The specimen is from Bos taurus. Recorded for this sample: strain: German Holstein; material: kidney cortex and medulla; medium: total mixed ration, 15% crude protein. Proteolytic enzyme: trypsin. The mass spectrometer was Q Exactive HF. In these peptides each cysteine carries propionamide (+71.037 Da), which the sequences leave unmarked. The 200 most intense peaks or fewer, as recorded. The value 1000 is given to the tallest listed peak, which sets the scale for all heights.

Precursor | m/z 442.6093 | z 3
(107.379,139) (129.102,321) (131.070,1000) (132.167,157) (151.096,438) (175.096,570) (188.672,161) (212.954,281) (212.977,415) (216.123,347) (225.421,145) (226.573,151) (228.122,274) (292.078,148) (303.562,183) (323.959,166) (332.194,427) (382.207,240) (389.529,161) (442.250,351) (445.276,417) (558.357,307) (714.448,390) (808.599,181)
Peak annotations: y3 +GQK 332.194 | y4 +L 445.276 | y5 +L 558.357 | y7 +GV 714.448 | y1-H2O 129.102 | b4-H2O 382.207
Sequences that fit:
1. VNVSVLGVLLGQK, 90%
PTMs: none | Intensity explained: 29% | Cleavages seen: 4 of 12 | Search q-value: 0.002 | From protein: Superkiller complex protein 3 (SKIC3, A0A3Q1M8Y4) | Location: 944-956 | Species: Bos taurus | Order taken from the database: V1-L6, G7-V8, G11-K13